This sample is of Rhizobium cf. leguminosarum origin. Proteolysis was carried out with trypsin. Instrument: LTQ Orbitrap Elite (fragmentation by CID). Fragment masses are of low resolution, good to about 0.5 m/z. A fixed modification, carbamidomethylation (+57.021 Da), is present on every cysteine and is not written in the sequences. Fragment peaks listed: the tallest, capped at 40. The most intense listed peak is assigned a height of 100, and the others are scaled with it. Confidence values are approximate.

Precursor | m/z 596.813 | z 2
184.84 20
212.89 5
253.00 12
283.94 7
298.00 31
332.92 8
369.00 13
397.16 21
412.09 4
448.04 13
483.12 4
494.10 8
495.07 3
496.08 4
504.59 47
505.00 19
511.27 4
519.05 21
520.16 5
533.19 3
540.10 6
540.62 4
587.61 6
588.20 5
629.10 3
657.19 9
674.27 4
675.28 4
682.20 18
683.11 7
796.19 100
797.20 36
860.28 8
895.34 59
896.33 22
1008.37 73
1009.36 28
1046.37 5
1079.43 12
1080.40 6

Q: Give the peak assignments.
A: 184.84 -> b2, 298.00 -> b3, 369.00 -> a4, 397.16 -> b4, 448.04 -> y4, 483.12 -> a5, 494.10 -> b5-NH3, 495.07 -> b5-NH3 M+1, 504.59 -> y9^2, 511.27 -> b5, 519.05 -> y5, 520.16 -> y5 M+1, 540.10 -> y10^2, 587.61 -> precursor-H2O^2, 657.19 -> b6-NH3, 674.27 -> b6, 682.20 -> y6, 683.11 -> y6 M+1, 796.19 -> y7, 797.20 -> y7 M+1, 860.28 -> b8, 895.34 -> y8, 896.33 -> y8 M+1, 1008.37 -> y9, 1009.36 -> y9 M+1, 1046.37 -> b10, 1079.43 -> y10, 1080.40 -> y10 M+1

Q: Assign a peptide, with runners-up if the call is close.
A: IALVNYADGEK
Estimated confidence: confident, 99%